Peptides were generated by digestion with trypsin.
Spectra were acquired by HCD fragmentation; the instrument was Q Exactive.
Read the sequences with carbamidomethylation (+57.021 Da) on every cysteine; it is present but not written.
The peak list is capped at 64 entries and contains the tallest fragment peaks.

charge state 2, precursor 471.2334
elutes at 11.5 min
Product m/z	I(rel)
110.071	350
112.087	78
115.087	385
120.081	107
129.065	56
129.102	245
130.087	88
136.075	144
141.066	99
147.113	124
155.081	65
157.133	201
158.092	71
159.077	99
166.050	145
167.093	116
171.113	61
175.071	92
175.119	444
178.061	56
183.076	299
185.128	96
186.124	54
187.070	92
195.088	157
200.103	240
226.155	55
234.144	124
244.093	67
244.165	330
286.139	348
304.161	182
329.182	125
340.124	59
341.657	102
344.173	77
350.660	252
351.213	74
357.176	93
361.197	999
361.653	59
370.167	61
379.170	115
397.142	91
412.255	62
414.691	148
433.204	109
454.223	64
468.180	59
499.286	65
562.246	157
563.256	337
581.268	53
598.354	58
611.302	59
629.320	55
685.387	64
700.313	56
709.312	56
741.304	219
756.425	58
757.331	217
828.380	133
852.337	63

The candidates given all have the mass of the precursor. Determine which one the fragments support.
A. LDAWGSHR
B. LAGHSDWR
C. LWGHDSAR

Choice B, LAGHSDWR. Matching the b and y ions to the spectrum gives 4 for A, 11 for B and 3 for C.

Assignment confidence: 0.99
Fragment assignments: 110.071 Imm-H; 112.087 Imm-R-NH3; 129.065 internal-AG; 157.133 a2; 158.092 y1-NH3; 167.093 internal-GH-CO; 175.119 y1; 185.128 b2; 195.088 internal-GH; 340.124 internal-HSD; 341.657 y5-H2O++; 344.173 y2-NH3; 350.660 y5++; 361.197 y2; 370.167 y6-H2O++; 379.170 y6++; 414.691 y7++; 563.256 y4; 581.268 b6; 700.313 y5; 757.331 y6; 828.380 y7